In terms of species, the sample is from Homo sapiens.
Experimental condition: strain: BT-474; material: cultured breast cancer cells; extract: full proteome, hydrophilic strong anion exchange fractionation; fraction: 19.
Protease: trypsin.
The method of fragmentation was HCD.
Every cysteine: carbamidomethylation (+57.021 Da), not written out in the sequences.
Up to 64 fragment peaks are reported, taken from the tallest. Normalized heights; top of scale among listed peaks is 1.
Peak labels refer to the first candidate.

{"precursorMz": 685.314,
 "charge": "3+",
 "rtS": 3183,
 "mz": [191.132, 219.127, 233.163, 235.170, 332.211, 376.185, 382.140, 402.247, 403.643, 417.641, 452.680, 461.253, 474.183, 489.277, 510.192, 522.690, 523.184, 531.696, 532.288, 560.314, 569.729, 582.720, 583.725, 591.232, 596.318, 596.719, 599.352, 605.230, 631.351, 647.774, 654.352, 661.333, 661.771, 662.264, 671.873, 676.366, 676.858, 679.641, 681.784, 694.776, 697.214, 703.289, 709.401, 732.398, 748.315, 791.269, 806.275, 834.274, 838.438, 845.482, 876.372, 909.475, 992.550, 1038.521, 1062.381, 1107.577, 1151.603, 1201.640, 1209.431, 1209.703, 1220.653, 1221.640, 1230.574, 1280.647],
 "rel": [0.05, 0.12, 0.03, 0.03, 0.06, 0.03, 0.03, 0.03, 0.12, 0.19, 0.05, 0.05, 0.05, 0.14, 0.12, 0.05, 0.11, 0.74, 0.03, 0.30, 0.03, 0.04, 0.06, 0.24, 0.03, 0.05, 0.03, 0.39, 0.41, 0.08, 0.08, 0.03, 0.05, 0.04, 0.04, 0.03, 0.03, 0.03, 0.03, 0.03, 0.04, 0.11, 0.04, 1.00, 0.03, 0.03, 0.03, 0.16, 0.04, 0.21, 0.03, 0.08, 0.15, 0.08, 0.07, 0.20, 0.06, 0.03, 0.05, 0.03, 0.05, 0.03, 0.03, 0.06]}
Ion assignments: 376.19 is int. IDF, 402.25 is y3, 417.64 is b7^2, 474.18 is b8^2, 489.28 is y4, 522.69 is b9-H2O^2, 523.18 is b9-NH3^2, 531.70 is b9^2, 560.31 is y5, 596.72 is b10-NH3^2, 605.23 is b10^2, 631.35 is y6, 661.77 is b11^2, 679.64 is prec-NH3^3, 697.21 is b6, 703.29 is b12-H2O^2, 732.40 is y7, 806.28 is a7, 834.27 is b7, 845.48 is y8, 992.55 is y9, 1062.38 is b9, 1107.58 is y10, 1220.65 is y11
Interpretation: (+43.01)-DDDHNGHIDFITAASNLR
Posterior probability: 99%
Modifications: carbamylation on the N-terminus
Calculated monoisotopic mass: 2052.9249 Da
Intensity explained: 69%
Organism: Homo sapiens